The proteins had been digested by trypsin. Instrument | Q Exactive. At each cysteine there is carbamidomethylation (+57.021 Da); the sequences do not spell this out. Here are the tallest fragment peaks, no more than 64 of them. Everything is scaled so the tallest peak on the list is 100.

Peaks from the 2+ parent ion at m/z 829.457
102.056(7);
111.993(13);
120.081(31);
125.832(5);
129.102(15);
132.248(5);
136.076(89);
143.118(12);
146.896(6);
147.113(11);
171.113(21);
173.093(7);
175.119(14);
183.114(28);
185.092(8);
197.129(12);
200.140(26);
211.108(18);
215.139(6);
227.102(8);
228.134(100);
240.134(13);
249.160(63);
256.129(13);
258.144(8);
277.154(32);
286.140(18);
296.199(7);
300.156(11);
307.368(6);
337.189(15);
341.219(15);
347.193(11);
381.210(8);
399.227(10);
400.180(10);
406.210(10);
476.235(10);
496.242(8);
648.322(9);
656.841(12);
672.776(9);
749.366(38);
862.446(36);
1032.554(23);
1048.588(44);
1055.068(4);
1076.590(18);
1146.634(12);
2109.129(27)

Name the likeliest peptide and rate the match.
LNLGDIAVLTTAEAEK (99%)

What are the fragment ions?
y1 147.113
y3 347.193
y4 476.235
y6 648.322
y7 749.366
y8 862.446
y10 1032.554
b2 228.134
b3 341.219
y1-H2O 129.102
y2-H2O 258.144
b2-NH3 211.108
b4-NH3 381.210
b5-NH3 496.242
a2 200.140
int(LGD) 286.140
int(DIA) 300.156
int(LGDI) 399.227
int(NLGD) 400.180
immonium E 102.056

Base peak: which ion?
Peak m/z 228.134 -> b2: the first 2 residues (LN), charge 1+.

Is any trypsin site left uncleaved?
None present.

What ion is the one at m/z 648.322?
m/z 648.322 = y6; the last 6 residues (TAEAEK), charge 1+.